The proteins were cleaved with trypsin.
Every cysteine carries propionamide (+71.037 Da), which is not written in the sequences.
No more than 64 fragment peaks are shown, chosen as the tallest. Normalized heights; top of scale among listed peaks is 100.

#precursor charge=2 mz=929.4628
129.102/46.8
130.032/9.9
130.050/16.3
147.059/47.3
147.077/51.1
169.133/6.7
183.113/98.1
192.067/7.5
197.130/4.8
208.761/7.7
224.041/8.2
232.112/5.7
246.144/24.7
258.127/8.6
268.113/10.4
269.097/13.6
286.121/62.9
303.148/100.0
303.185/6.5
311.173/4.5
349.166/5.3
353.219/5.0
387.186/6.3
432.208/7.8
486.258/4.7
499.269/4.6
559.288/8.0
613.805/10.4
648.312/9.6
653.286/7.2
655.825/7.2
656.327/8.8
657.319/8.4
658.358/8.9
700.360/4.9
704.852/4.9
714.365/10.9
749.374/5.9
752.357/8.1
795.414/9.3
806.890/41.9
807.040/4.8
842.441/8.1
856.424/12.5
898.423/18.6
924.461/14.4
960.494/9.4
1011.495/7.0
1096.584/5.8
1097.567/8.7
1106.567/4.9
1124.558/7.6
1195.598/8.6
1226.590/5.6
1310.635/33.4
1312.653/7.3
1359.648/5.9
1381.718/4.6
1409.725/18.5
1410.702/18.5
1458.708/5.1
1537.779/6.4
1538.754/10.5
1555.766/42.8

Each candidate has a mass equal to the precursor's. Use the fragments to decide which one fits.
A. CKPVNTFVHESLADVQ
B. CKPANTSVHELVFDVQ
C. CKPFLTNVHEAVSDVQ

Option A: CKPVNTFVHESLADVQ. Matched b and y ions: 19 for A, 9 for B and 11 for C.

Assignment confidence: almost certain, 99%
Fragment annotation: b2 at 303.148 | b2-NH3 at 286.121 | y1 at 147.077 | a1 at 147.059 | y14 at 1555.766 | b14++ at 806.890 | y2 at 246.144 | y8 at 898.423 | y1-NH3 at 130.050 | b15++ at 856.424 | b6 at 714.365 | y14-NH3 at 1538.754 | b10++ at 613.805 | b11-H2O++ at 648.312 | b8 at 960.494 | int. PVNTFV at 658.358 | b9 at 1097.567 | b11++ at 657.319 | y15++ at 842.441 | int. PVNTF at 559.288 | y4 at 432.208 | int. PV-CO at 169.133 | y14-H2O at 1537.779 | int. SLAD at 387.186 | b13++ at 749.374 | y12 at 1359.648 | b10 at 1226.590 | y13 at 1458.708 | b12-H2O++ at 704.852 | int. PV at 197.130 | b4 at 499.269 | int. PVN at 311.173